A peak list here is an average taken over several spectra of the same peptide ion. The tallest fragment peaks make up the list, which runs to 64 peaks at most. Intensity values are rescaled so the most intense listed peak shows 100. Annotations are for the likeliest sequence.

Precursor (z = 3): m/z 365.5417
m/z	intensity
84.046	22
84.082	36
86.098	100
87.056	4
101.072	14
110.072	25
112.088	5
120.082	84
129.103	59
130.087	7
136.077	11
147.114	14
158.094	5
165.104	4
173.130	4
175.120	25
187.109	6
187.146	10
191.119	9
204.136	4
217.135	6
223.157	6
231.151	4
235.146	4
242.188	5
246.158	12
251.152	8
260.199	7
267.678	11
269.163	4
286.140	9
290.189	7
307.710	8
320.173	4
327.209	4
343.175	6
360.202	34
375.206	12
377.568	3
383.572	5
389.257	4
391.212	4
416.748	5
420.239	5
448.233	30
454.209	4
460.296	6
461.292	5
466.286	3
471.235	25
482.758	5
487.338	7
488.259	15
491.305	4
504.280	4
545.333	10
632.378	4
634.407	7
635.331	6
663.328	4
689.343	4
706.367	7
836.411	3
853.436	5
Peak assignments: y1 at 175.120, y2 at 246.158, y3 at 360.202, y4 at 488.259, y5 at 635.331, y6 at 706.367, y7 at 853.436, b2 at 242.188, b3 at 389.257, b4 at 460.296, y1-NH3 at 158.094, y3-NH3 at 343.175, y4-NH3 at 471.235, y6-NH3 at 689.343, y7-NH3 at 836.411, y8-NH3++ at 482.758, Imm-Q-NH3 at 84.046, Imm-K-NH3 at 84.082, Imm-L/I at 86.098, Imm-N at 87.056, Imm-Q at 101.072, Imm-R-NH3 at 112.088, Imm-F at 120.082
Candidate sequences:
1) LKFAFQNAR, almost certain, 99%
Mods: none
Elemental formula: C51H79N15O12
Protein: Regulatory ATPase RavA (ravA, P31473)
Taxon: Escherichia coli
Order not shown by the fragments: L1-K2

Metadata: Taxon: Escherichia coli. Fragment ions were generated by HCD.